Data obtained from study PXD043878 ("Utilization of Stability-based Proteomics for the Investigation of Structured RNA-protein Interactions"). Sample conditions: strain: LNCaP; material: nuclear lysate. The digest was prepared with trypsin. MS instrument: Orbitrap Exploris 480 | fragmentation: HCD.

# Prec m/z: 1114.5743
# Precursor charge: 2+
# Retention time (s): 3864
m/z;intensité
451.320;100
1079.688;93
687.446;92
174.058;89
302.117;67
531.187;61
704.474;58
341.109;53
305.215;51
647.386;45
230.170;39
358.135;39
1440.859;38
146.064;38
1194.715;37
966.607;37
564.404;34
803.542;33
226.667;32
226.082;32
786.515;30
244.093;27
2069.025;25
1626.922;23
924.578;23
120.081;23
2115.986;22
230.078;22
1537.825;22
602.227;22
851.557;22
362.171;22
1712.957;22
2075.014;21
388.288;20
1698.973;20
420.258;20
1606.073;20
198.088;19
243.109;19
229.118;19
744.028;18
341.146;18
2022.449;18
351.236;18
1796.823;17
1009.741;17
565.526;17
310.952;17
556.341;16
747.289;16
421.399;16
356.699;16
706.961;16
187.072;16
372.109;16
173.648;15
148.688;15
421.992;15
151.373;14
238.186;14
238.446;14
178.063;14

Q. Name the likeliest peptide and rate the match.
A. [+42.0106]-MQNDAGEFVDLYVPRK[+304.2071]
Estimated confidence: 0.99

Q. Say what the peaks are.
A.
| m/z | ion |
|---|---|
| 451.320 | y1 |
| 1079.688 | y6 |
| 687.446 | y3-NH3 |
| 174.058 | b1 |
| 302.117 | b2 |
| 531.187 | b4 |
| 704.474 | y3 |
| 305.215 | whole tag |
| 358.135 | int(QND) |
| 1440.859 | y9 |
| 146.064 | a1 |
| 1194.715 | y7 |
| 966.607 | y5 |
| 803.542 | y4 |
| 786.515 | y4-NH3 |
| 244.093 | int(DAG) |
| 1626.922 | y11 |
| 120.081 | imm. F |
| 230.078 | int(ND) |
| 602.227 | b5 |
| 362.171 | int(FVD) |
| 243.109 | int(QN) |
| 229.118 | int(DL) |
| 187.072 | int(DA) |

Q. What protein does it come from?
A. Small ribosomal subunit protein eS21 (RPS21, P63220), residues 1 to 16.